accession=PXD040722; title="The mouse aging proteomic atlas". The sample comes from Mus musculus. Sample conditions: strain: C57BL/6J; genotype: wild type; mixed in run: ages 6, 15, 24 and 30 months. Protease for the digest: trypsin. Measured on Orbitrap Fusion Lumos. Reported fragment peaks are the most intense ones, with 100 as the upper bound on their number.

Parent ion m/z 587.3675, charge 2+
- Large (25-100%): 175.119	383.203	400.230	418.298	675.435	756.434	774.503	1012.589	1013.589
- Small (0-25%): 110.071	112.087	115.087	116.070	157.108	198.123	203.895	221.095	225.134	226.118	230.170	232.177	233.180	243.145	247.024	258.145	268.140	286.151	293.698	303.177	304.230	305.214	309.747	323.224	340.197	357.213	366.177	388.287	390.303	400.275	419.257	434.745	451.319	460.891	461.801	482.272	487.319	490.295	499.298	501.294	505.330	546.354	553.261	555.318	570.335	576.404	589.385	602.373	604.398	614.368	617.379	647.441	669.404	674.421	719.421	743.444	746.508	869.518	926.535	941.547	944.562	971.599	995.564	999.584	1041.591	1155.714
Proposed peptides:
1) (+304.21)-LSVAVPQR 99%
Molecular formula: C46[13C]7H93N13[15N]2O14; Precursor error: +0.2 ppm; Intensity explained: 59%; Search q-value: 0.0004; Source protein: Titin (Ttn, A2ASS6); Protein positions: 10356-10363; Organism: Mus musculus
Interpreted peaks: 175.119 = y1, 303.177 = y2, 400.230 = y3, 499.298 = y4, 570.335 = y5, 669.404 = y6, 756.434 = y7, 418.298 = b1, 505.330 = b2, 604.398 = b3, 675.435 = b4, 774.503 = b5, 157.108 = y1-18, 286.151 = y2-17, 383.203 = y3-17, 482.272 = y4-17, 487.319 = b2-18, 390.303 = a1, 576.404 = a3, 647.441 = a4, 746.508 = a5, 198.123 = int. PQ-28, 226.118 = int. PQ, 258.145 = int. SVA, 357.213 = int. SVAV, 112.087 = imm(R-17), 305.214 = intact tag